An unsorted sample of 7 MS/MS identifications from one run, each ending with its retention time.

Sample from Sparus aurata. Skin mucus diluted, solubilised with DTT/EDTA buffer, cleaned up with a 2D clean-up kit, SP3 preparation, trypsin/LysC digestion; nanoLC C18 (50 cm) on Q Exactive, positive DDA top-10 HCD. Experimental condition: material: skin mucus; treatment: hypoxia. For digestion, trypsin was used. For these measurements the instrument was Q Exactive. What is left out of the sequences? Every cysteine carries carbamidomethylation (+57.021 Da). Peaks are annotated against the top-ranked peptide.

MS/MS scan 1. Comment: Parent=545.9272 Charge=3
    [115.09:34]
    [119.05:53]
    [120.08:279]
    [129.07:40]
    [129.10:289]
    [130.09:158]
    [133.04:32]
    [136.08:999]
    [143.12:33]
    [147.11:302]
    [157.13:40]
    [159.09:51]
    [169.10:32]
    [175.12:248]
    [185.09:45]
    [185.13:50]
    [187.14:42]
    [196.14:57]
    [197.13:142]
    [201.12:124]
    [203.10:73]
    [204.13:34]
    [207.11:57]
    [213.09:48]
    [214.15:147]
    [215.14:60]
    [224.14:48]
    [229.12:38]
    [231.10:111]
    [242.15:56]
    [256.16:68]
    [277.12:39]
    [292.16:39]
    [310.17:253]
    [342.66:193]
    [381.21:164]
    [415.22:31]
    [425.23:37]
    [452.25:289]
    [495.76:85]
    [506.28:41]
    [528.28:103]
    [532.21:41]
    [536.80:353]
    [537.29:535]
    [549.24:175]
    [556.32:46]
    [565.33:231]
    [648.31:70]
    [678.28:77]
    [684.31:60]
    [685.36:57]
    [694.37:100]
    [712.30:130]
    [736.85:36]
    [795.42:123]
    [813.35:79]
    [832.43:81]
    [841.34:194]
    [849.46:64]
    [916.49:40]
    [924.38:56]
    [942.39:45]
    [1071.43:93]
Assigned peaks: 147.11 is y1 +K, 310.17 is y2 +Y, 381.21 is y3 +A, 452.25 is y4 +A, 565.33 is y5 +I, 694.37 is y6 +E, 795.42 is y7 +T, 736.85 is y12^2, 549.24 is b4, 712.30 is b5 +Y, 841.34 is b6 +E, 942.39 is b7 +T, 1071.43 is b8 +E, 129.10 is y1-H2O, 130.09 is y1-NH3, 292.16 is y2-H2O, 532.21 is b4-NH3, 924.38 is b7-H2O, 684.31 is a5, 813.35 is a6, 157.13 is IA-CO internal, 185.13 is IA internal, 203.10 is ET-CO internal, 213.09 is ET-H2O internal, 231.10 is ET internal, 256.16 is IAA internal, 415.22 is TEIA internal, 136.08 is immonium Y
Best match: YNRDYETEIAAYK
P(correct): 99%
Close rivals: none
tR = 56.6 min

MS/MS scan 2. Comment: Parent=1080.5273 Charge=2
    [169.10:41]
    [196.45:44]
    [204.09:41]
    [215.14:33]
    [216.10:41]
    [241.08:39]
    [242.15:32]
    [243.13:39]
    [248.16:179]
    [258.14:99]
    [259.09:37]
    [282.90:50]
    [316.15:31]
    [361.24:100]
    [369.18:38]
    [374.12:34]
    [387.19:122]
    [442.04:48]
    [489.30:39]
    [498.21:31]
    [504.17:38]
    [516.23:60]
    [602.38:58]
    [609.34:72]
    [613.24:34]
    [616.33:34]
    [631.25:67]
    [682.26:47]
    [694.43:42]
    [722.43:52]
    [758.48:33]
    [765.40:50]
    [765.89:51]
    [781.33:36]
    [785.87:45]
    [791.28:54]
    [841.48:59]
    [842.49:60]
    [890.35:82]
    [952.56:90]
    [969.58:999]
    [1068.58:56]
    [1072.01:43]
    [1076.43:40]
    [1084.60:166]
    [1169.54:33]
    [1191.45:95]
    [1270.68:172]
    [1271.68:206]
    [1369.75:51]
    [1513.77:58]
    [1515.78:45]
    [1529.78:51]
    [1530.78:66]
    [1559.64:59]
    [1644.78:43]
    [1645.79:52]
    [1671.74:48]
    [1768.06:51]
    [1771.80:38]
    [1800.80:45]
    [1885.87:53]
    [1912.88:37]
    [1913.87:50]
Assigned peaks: 248.16 is y2 +TK, 361.24 is y3 +I, 489.30 is y4 +Q, 602.38 is y5 +I, 758.48 is y6 +R, 969.58 is y8 +PN, 1084.60 is y9 +D, 1270.68 is y10 +W, 1369.75 is y11 +V, 1529.78 is y12 +C, 765.40 is y12^2, 258.14 is b3 +SGL, 387.19 is b4 +E, 516.23 is b5 +E, 631.25 is b6 +D, 791.28 is b7 +C, 890.35 is b8 +V, 1076.43 is b9 +W, 1191.45 is b10 +D, 1671.74 is b14, 1912.88 is b16 +QI, 952.56 is y8-NH3, 1885.87 is y15-NH3, 369.18 is b4-H2O, 498.21 is b5-H2O, 613.24 is b6-H2O, 1072.01 is precursor-NH3^2, 215.14 is IT internal, 241.08 is EE-H2O internal, 242.15 is IQ internal, 243.13 is LE internal, 259.09 is EE internal, 374.12 is EED internal, 504.17 is EDCV internal, 609.34 is PNRIQ internal, 722.43 is PNRIQI internal, 765.89 is y12^2 iso1, 1271.68 is y10 iso1, 1530.78 is y12 iso1, 1913.87 is b16 iso1
Best match: SGLEEDCVWDPNRIQITK
P(correct): 99%
Close rivals: none
tR = 99.2 min

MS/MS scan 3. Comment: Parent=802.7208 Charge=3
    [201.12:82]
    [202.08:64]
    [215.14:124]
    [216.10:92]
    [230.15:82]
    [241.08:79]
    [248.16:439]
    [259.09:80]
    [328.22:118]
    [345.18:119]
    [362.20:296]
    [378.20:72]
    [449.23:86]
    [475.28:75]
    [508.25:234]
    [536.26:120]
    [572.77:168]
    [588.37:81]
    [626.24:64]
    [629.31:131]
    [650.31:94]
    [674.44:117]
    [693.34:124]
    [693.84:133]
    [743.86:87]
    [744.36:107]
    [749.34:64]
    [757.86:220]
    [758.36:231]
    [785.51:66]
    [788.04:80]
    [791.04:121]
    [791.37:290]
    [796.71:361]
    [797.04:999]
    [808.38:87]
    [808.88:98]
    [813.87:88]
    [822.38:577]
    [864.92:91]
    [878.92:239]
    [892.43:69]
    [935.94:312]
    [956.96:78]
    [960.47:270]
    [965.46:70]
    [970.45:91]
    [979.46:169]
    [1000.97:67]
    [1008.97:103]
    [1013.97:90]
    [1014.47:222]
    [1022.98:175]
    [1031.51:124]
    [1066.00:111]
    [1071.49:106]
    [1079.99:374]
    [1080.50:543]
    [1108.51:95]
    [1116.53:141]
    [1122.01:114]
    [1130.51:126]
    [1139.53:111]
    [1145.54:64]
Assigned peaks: 248.16 is y2 +TK, 362.20 is y3 +N, 449.23 is y4 +S, 536.26 is y5 +S, 650.31 is y6 +N, 892.43 is y8 +EI, 744.36 is b6, 508.25 is b8^2 +RD, 572.77 is b9^2 +E, 629.31 is b10^2 +L, 693.34 is b11^2 +Q, 757.86 is b12^2 +E, 822.38 is b13^2 +E, 878.92 is b14^2 +I, 935.94 is b15^2 +N, 979.46 is b16^2 +S, 1022.98 is b17^2 +S, 1079.99 is b18^2 +N, 1130.51 is b19^2 +T, 230.15 is y2-H2O, 345.18 is y3-NH3, 749.34 is b12-NH3^2, 813.87 is b13-NH3^2, 970.45 is b16-H2O^2, 1013.97 is b17-H2O^2, 1071.49 is b18-NH3^2, 1122.01 is b19-NH3^2, 796.71 is precursor-H2O^3, 797.04 is precursor-NH3^3, 202.08 is NS internal, 216.10 is NT internal, 241.08 is EE-H2O internal, 259.09 is EE internal, 693.84 is b11^2 iso1, 758.36 is b12^2 iso1, 1080.50 is b18^2 iso1
Best match: RQTQTERDELQEEINSSNTK
P(correct): 99%
Close rivals: none
tR = 42.0 min

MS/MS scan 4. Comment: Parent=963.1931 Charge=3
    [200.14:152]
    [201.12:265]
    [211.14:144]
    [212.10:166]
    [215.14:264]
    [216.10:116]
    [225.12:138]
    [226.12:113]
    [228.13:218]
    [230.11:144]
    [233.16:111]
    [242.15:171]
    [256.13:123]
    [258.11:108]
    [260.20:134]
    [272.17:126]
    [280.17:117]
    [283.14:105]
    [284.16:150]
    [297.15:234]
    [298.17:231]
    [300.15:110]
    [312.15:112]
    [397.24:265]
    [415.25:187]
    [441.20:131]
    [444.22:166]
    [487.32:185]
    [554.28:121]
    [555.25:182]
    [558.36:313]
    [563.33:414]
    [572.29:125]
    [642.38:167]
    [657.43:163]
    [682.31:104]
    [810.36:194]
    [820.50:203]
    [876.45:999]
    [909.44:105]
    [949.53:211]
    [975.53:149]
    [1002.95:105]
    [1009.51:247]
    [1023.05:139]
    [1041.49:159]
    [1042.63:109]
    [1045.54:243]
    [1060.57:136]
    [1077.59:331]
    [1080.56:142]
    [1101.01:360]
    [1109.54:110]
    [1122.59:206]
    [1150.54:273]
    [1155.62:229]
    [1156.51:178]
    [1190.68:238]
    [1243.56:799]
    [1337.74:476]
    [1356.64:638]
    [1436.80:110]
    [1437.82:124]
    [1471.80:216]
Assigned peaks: 260.20 is y2 +LK, 487.32 is y4 +NL, 558.36 is y5 +A, 657.43 is y6 +V, 820.50 is y7 +Y, 949.53 is y8 +E, 1077.59 is y9 +Q, 1190.68 is y10 +I, 1337.74 is y11 +F, 1436.80 is y12 +V, 215.14 is b2 +IT, 415.25 is b4 +TV, 642.38 is b6 +LN, 1060.57 is y9-NH3, 298.17 is b3-H2O, 397.24 is b4-H2O, 256.13 is PAS internal, 283.14 is NPA internal, 555.25 is PTNNQ internal
Best match: ITTVLNPASPTNNQVFIQEYVANLLK
P(correct): 99%
Close rivals: none
tR = 148.2 min

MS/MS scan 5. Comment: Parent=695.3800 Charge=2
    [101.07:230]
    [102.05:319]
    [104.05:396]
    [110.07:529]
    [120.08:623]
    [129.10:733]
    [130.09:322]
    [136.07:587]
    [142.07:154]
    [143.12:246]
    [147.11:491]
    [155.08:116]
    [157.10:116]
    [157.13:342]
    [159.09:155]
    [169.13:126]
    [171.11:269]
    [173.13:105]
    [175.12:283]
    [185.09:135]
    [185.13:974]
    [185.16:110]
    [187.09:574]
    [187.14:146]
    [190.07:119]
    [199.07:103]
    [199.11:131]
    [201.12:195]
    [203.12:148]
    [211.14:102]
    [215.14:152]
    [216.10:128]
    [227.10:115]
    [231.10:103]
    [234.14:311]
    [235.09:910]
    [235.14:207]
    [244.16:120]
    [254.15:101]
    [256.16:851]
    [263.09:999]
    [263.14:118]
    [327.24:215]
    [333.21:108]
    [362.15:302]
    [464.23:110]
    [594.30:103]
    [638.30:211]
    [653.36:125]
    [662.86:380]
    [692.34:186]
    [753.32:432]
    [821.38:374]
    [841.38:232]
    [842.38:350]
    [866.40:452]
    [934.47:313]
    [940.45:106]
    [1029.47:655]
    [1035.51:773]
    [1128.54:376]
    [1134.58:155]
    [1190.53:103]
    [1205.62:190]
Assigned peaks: 147.11 is y1 +K, 234.14 is y2 +S, 333.21 is y3 +V, 692.34 is y6 +TEE, 821.38 is y7 +E, 934.47 is y8 +L, 1035.51 is y9 +T, 1134.58 is y10 +V, 1205.62 is y11 +A, 185.13 is b2 +LA, 256.16 is b3 +A, 129.10 is y1-H2O, 130.09 is y1-NH3, 157.13 is a2, 102.05 is immonium E
Best match: LAAVTLETEEVSK
P(correct): 99%
Close rivals: none
Probably mixed in: MMVYLDSSTESK, 2+, precursor 695.81. Ions: 263.09 is b2, 362.15 is b3, 464.23 is y4, 638.30 is y6, 753.32 is y7, 866.40 is y8, 1029.47 is y9, 1128.54 is y10
tR = 65.6 min

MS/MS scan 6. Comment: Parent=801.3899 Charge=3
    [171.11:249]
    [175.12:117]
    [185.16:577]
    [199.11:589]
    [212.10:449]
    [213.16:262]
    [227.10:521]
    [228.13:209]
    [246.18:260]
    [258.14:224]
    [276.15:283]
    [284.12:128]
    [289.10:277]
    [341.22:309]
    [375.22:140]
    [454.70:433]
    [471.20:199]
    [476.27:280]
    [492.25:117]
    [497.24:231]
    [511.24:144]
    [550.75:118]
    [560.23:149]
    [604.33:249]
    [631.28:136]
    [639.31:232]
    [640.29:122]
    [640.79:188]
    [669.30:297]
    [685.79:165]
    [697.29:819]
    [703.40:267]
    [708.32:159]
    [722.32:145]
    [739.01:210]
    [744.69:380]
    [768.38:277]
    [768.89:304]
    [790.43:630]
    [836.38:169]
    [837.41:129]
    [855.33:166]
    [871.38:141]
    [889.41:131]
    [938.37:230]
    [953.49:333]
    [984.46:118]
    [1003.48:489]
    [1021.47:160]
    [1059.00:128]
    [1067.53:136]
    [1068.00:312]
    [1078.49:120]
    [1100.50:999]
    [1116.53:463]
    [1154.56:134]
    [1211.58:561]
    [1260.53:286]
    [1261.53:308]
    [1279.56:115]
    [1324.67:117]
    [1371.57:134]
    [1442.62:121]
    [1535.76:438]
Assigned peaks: 276.15 is y2 +EK, 375.22 is y3 +V, 476.27 is y4 +T, 604.33 is y5 +Q, 703.40 is y6 +V, 790.43 is y7 +S, 953.49 is y8 +Y, 1067.53 is y9 +N, 1154.56 is y10 +S, 1211.58 is y11 +G, 1324.67 is y12 +I, 1535.76 is y14 +PN, 768.38 is y14^2, 1003.48 is y18^2, 1068.00 is y19^2 +E, 1116.53 is y20^2 +P, 744.69 is y20^3, 171.11 is b2 +GL, 1078.49 is b10, 258.14 is y2-H2O, 1059.00 is y19-H2O^2, 284.12 is PEG internal, 471.20 is GFEH internal, 560.23 is PEGFE internal, 697.29 is PEGFEH internal, 768.89 is y14^2 iso1
Best match: GLPEGFEHPNIGSNYSVQTVEK
P(correct): 99%
Close rivals: none
Probably mixed in: LVQCPNSYFMDVK, 2+, precursor 800.88. Ions: 213.16 is b2, 246.18 is y2, 341.22 is b3, 492.25 is y4, 639.31 is y5, 889.41 is y7, 1100.50 is y9, 1260.53 is y10
tR = 91.6 min

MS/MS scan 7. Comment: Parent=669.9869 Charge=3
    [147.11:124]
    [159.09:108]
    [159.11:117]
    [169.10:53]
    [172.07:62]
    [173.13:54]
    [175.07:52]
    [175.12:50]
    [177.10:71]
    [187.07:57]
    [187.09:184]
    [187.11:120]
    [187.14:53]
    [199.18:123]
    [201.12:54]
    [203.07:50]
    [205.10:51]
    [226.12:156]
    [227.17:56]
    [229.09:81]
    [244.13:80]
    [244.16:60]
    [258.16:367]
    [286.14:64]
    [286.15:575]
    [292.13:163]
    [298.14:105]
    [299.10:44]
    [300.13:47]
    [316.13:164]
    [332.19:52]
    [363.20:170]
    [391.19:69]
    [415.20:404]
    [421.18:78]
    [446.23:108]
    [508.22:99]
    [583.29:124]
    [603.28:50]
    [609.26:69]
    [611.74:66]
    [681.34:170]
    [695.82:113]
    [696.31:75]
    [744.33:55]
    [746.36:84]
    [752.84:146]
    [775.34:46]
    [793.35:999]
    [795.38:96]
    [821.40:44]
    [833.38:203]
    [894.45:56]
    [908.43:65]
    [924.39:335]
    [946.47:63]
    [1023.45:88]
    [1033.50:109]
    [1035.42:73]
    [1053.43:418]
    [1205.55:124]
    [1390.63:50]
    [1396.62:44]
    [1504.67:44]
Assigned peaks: 147.11 is y1 +K, 332.19 is y3 +GQ, 446.23 is y4 +N, 583.29 is y5 +H, 746.36 is y6 +Y, 833.38 is y7 +S, 946.47 is y8 +L, 1033.50 is y9 +S, 1205.55 is y11 +GD, 603.28 is y11^2, 1390.63 is y14 +GGA, 695.82 is y14^2, 1504.67 is y15 +N, 752.84 is y15^2, 187.11 is b2 +VS, 244.13 is b3 +G, 391.19 is b4 +F, 744.33 is y15-NH3^2, 169.10 is b2-H2O, 226.12 is b3-H2O, 159.11 is a2, 363.20 is a4, 229.09 is NGG internal, 292.13 is SGF internal, 300.13 is NGQ internal
Best match: VSGFINGGAGDSLSYHNGQK
P(correct): 99%
Close rivals: none
tR = 59.2 min